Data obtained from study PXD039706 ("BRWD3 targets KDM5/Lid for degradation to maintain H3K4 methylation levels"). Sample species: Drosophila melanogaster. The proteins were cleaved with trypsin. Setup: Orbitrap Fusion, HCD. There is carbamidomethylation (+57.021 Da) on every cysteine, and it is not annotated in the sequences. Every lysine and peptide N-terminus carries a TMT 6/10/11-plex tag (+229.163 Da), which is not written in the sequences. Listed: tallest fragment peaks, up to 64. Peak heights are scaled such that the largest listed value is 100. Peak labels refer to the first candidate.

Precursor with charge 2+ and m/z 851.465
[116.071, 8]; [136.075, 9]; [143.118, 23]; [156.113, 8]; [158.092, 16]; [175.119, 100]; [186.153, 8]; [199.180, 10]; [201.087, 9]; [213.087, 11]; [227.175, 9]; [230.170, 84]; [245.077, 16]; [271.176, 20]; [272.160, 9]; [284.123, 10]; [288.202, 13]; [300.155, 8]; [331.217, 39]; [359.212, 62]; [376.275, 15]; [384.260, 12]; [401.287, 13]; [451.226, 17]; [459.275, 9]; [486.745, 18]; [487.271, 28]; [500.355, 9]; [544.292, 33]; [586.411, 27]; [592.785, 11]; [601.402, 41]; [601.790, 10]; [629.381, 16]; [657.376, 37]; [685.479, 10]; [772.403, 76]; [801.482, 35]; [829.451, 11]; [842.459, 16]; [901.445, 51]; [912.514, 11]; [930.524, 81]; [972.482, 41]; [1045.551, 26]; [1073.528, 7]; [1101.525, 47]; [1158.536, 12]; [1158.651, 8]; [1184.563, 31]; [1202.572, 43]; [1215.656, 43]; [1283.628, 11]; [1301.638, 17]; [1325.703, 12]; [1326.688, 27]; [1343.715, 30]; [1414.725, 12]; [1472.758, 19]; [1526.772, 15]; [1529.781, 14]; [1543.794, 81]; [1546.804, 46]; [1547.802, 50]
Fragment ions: 175.12 y(1) +R; 288.20 y(2) +L; 401.29 y(3) +L; 500.36 y(4) +V; 601.40 y(5) +T; 801.48 y(7) +AE; 930.52 y(8) +E; 1045.55 y(9) +D; 1215.66 y(11) +GI; 1343.72 y(12) +Q; 359.21 b(1) +E; 487.27 b(2) +Q; 544.29 b(3) +G; 657.38 b(4) +I; 772.40 b(5) +D; 901.45 b(6) +E; 972.48 b(7) +A; 1101.53 b(8) +E; 1202.57 b(9) +T; 1301.64 b(10) +V; 1414.73 b(11) +L; 158.09 y(1)-NH3; 271.18 y(2)-NH3; 384.26 y(3)-NH3; 912.51 y(8)-H2O; 1325.70 y(12)-H2O; 1326.69 y(12)-NH3; 1184.56 b(9)-H2O; 1283.63 b(10)-H2O; 331.22 a(1); 459.28 a(2); 629.38 a(4); 1073.53 a(8); 842.46 parent-H2O^2+; 199.18 int. LL-CO; 201.09 int. EA; 227.18 int. LL; 245.08 int. DE; 230.17 cleaved tag
Candidate peptides:
1. EQGIDEAETVLLR | 99%
Modifications: only the fixed ones; Molecular formula: C70[13C]4H125N18[15N]O26; Calculated monoisotopic mass: 1700.9148 Da; Share of listed intensity explained: 72%; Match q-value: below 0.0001; Protein match: Rhea, isoform B (rhea, Q9VSL8); Species: Drosophila melanogaster; Neutral mass: 1700.915 Da; Stretches of unproven order: none